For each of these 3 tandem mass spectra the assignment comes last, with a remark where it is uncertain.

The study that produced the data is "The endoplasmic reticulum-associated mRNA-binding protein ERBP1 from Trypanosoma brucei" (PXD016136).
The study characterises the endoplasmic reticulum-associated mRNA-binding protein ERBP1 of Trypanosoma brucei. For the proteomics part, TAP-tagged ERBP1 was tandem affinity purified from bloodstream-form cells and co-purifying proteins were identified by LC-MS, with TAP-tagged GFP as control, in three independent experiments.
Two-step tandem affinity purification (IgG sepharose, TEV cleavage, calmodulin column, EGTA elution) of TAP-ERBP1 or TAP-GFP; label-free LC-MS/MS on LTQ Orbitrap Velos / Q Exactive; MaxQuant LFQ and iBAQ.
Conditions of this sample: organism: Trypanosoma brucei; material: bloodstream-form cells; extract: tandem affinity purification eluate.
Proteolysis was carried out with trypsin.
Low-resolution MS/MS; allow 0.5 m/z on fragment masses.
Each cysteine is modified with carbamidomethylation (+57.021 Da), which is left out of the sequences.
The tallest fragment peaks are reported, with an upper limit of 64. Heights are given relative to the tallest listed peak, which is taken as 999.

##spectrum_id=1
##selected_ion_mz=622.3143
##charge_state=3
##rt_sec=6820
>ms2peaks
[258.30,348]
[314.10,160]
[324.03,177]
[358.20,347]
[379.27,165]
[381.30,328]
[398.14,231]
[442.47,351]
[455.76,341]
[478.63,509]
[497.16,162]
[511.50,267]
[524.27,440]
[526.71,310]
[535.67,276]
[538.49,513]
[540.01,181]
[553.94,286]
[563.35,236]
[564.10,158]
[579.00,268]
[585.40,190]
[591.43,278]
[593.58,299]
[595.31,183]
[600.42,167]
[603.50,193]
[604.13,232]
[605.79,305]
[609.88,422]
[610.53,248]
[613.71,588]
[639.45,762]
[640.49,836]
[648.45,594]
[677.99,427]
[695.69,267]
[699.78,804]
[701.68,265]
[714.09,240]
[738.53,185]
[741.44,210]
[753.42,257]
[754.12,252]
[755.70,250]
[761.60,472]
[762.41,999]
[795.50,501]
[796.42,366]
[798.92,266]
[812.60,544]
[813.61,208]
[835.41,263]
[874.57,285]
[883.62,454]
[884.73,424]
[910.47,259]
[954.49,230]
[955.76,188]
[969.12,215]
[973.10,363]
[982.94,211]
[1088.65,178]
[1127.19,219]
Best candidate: TLQLLKVGEEDDGEYR (prob. 50%)
Peak identities: 524.27 [y4+], 639.45 [y5+], 883.62 [y7+], 442.47 [y7++], 535.67 [y9++], 699.78 [b13++], 755.70 [b14-H2O++]

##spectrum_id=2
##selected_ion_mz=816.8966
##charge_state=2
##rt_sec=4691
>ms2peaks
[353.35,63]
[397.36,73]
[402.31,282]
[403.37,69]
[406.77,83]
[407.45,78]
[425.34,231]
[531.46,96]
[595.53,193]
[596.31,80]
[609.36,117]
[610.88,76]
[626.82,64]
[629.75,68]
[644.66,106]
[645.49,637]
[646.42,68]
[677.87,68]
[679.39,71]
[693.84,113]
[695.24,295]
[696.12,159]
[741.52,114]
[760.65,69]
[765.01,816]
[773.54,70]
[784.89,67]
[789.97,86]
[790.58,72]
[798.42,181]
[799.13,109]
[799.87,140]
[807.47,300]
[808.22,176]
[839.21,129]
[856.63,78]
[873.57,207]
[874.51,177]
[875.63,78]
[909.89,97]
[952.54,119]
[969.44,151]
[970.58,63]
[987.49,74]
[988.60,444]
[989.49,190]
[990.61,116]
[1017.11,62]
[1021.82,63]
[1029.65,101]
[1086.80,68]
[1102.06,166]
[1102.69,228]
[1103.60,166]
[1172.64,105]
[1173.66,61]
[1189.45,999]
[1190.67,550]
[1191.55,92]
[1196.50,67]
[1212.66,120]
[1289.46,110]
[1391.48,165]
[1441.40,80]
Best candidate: ELTVSNN[+0.9840]DINEAGVR picked at isotope +1 (prob. 85%)
Peak identities: 402.31 [y4+], 531.46 [y5+], 645.49 [y6+], 873.57 [y8+], 988.60 [y9+], 1102.69 [y10+], 1189.45 [y11+], 595.53 [y11++], 874.51 [b8+], 987.49 [b9+], 1172.64 [y11-NH3+], 425.34 [b4-H2O+], 1212.66 [b11-H2O+], 741.52 [y7-NH3+ or b7-H2O+], 807.47 [precursor-H2O++], 403.37 [y4+ 13C], 646.42 [y6+ 13C], 875.63 [b8+ 13C], 989.49 [y9+ 13C], 1103.60 [y10+ 13C], 1173.66 [y11-NH3+ 13C]

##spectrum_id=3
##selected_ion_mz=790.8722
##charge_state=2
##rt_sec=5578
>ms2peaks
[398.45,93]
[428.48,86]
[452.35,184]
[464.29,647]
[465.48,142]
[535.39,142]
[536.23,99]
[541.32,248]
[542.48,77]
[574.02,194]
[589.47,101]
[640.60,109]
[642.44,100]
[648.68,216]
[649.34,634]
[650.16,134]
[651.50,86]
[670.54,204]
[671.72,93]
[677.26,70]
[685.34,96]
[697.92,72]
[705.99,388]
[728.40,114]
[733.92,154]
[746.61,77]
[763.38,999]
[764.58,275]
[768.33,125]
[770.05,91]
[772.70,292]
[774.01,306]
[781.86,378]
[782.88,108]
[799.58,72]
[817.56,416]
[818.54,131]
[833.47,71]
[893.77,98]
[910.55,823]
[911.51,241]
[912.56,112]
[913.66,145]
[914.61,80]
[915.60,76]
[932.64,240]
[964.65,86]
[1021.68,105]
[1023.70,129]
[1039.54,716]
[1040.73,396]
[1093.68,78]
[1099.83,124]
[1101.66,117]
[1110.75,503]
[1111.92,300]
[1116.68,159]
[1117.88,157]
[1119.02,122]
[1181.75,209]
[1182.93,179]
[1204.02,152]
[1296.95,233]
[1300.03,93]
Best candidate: GLIDAAEFNNASSDR picked at isotope +1 (prob. 99%)
Peak identities: 464.29 [y4+], 535.39 [y5+], 649.34 [y6+], 763.38 [y7+], 910.55 [y8+], 1039.54 [y9+], 1110.75 [y10+], 1181.75 [y11+], 541.32 [b6+], 670.54 [b7+], 817.56 [b8+], 1116.68 [b11+], 746.61 [y7-NH3+], 1093.68 [y10-NH3+], 452.35 [b5-H2O+], 799.58 [b8-H2O+], 913.66 [b9-H2O+], 781.86 [precursor-H2O++], 465.48 [y4+ 13C], 542.48 [b6+ 13C], 650.16 [y6+ 13C], 671.72 [b7+ 13C], 764.58 [y7+ 13C], 818.54 [b8+ 13C], 911.51 [y8+ 13C], 1040.73 [y9+ 13C], 1111.92 [y10+ 13C], 1182.93 [y11+ 13C]